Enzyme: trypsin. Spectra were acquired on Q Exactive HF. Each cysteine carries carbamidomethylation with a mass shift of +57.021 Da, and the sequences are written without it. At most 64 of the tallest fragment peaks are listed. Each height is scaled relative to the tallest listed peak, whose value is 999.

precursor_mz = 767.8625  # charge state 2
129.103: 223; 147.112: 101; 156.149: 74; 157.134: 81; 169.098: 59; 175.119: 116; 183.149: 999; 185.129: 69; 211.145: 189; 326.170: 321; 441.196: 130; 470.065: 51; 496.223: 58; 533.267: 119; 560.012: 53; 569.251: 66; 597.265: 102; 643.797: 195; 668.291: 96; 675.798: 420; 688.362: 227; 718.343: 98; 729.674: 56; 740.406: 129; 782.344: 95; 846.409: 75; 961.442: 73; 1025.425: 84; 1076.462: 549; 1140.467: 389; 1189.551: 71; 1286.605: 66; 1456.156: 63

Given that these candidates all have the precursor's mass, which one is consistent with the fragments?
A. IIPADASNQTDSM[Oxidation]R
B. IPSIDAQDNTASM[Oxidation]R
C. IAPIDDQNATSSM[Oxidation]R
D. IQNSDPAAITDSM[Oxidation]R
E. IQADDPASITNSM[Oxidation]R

C, namely IAPIDDQNATSSM[Oxidation]R.

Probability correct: 99%
Peak identities: a2 (157.134) | y1 (175.119) | b2 (185.129) | int(PID) (326.170) | int(PIDD) (441.196) | y4 (496.223) | y5-CH4SO (533.267) | int(PIDDQ) (569.251) | y5 (597.265) | y12-CH4SO(2+) (643.797) | y6 (668.291) | y12(2+) (675.798) | y7-CH4SO (718.343) | y7 (782.344) | y8-CH4SO (846.409) | y9-CH4SO (961.442) | y9 (1025.425) | y10-CH4SO (1076.462) | y10 (1140.467) | y11-CH4SO (1189.551) | y12-CH4SO (1286.605)